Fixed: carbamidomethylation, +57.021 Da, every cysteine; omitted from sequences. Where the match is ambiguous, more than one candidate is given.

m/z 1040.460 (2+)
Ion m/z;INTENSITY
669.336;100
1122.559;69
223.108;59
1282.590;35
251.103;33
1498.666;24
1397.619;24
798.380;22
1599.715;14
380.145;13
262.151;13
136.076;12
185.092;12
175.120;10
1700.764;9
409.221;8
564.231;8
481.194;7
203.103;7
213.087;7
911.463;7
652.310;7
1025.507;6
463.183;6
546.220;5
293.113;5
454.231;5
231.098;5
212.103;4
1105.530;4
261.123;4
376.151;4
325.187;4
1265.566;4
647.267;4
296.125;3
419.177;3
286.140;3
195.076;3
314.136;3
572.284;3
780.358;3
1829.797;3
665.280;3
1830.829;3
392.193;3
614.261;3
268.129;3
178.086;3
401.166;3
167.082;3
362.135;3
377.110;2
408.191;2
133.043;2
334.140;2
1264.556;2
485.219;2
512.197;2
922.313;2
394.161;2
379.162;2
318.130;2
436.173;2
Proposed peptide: SYETTTDCPNLQ(deam)PYFSR
Reliability: 0.99
Also possible: none in contention
Formula: C90H130N22O33S | Theoretical neutral mass: 2078.8891 Da | Intensity explained: 91% | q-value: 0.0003 | Protein's organism: Homo sapiens | Observed mass: 2078.905 Da
Annotated peaks: y1 = 175.120, y2 = 262.151, y3 = 409.221, y4 = 572.284, y5 = 669.336, y6 = 798.380, y7 = 911.463, y8 = 1025.507, y9 = 1122.559, y10 = 1282.590, y11 = 1397.619, y12 = 1498.666, y13 = 1599.715, y14 = 1700.764, y15 = 1829.797, b2 = 251.103, b3 = 380.145, b4 = 481.194, y3-NH3 = 392.193, y5-NH3 = 652.310, y9-NH3 = 1105.530, y10-NH3 = 1265.566, b3-H2O = 362.135, b4-H2O = 463.183, b5-H2O = 564.231, b6-H2O = 665.280, a2 = 223.108, int. TT-H2O = 185.092, int. TT = 203.103, int. PN = 212.103, int. ET-H2O = 213.087, int. ET = 231.098, int. PY = 261.123, int. YE = 293.113, int. TTD = 318.130, int. PNL = 325.187, int. YET-H2O = 376.151, int. TDC = 377.110, int. YET = 394.161, int. PYF = 408.191, int. TTTD = 419.177, int. PNLQ(deam) = 454.231, int. CPNL = 485.219, immonium C(cam) = 133.043, immonium Y = 136.076

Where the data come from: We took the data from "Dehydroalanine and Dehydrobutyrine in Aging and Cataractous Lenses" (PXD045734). Taxonomy: Homo sapiens. The proteins underwent trypsin digestion. Spectra from Q Exactive, fragmentation method HCD.